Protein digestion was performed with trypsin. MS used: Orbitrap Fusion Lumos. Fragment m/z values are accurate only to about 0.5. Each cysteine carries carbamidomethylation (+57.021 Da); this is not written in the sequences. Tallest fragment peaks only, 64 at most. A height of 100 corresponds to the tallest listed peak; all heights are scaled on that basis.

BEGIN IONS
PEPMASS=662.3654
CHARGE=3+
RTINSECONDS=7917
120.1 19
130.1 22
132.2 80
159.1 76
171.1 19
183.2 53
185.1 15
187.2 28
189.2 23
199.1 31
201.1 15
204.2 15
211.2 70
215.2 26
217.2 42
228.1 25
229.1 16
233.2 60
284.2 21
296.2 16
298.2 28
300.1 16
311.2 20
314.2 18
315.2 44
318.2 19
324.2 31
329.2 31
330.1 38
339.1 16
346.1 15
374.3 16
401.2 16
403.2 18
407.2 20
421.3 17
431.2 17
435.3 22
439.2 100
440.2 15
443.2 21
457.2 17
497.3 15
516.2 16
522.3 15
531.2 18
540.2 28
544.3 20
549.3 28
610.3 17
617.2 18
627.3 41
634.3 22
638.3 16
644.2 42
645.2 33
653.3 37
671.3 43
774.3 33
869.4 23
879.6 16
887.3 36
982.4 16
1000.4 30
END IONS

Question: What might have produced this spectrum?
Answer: GGLTQGLM(ox)LLWQPLIDTL
Confidence: high, 99%

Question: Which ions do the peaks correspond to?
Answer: 132.2 is y_1+, 233.2 is y_2+, 671.3 is y_6+, 228.1 is b_3+, 329.2 is b_4+, 457.2 is b_5+, 627.3 is b_7+, 774.3 is b_8+, 887.3 is b_9+, 1000.4 is b_10+, 443.2 is y_4-H2O+, 311.2 is b_4-H2O+, 439.2 is b_5-H2O+, 610.3 is b_7-NH3+, 869.4 is b_9-H2O+, 435.3 is b_9-H2O++, 159.1 is imm W, 440.2 is b_5-H2O+ iso1

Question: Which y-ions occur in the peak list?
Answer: y1, y2 and y6.

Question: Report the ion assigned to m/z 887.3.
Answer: That's b_9+ at m/z 887.3, in other words the first 9 residues (GGLTQGLML), charge 1+.